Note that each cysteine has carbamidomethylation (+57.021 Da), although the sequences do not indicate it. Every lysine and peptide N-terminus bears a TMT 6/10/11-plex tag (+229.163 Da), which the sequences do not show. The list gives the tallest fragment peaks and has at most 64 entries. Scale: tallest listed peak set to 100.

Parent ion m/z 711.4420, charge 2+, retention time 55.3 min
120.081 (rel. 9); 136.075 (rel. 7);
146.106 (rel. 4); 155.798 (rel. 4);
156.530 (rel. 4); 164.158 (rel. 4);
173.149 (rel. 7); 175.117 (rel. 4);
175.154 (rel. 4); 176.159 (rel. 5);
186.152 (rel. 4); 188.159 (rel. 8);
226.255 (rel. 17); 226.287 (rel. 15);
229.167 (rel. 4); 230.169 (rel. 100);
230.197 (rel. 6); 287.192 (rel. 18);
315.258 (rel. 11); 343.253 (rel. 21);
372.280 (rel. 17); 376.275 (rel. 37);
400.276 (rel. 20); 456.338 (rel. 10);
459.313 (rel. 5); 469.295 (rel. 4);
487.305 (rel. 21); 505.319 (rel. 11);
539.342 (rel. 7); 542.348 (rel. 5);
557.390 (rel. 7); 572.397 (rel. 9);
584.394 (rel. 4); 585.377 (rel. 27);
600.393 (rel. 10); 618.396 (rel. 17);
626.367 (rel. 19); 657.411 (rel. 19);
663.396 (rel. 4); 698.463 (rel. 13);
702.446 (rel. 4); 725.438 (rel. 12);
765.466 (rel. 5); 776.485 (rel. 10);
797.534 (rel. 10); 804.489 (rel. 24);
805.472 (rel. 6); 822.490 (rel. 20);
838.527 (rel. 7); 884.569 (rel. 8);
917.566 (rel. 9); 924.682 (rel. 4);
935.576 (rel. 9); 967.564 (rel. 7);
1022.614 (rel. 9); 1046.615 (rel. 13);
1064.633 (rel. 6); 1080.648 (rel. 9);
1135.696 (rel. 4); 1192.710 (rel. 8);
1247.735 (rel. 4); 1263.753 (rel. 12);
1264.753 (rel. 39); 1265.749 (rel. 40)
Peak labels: 376.275 (y_1), 505.319 (y_2), 618.396 (y_3), 765.466 (y_4), 822.490 (y_5), 935.576 (y_6), 1022.614 (y_7), 1135.696 (y_8), 287.192 (b_1), 400.276 (b_2), 487.305 (b_3), 600.393 (b_4), 657.411 (b_5), 804.489 (b_6), 917.566 (b_7), 1046.615 (b_8), 805.472 (y_5-NH3), 469.295 (b_3-H2O), 372.280 (a_2), 459.313 (a_3), 572.397 (a_4), 776.485 (a_6), 702.446 (parent-H2O^2), 120.081 (imm F), 230.169 (cleaved tag)
Leading candidate: GLSLGFLEK [secure, 99%]
Chemical formula: C61[13C]8H114N12[15N]2O17 | Calculated monoisotopic mass: 1420.8695 Da | Error: -0.1 ppm | Explained intensity: 51% | Backbone bonds with an ion: 8 of 8 | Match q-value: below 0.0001 | Protein: Midasin (MDN1, Q9NU22) | Species: Homo sapiens

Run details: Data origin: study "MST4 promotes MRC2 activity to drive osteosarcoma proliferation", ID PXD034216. Source species: Homo sapiens. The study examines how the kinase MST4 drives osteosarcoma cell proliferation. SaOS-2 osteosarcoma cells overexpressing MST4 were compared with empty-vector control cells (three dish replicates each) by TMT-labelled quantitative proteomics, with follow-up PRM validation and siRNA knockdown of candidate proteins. Experimental condition: strain: SaOS-2; material: osteosarcoma cells; tmt mix: MST4 overexpression and empty vector control, three replicates each. Enzyme: trypsin. These are HCD spectra acquired on Orbitrap Fusion.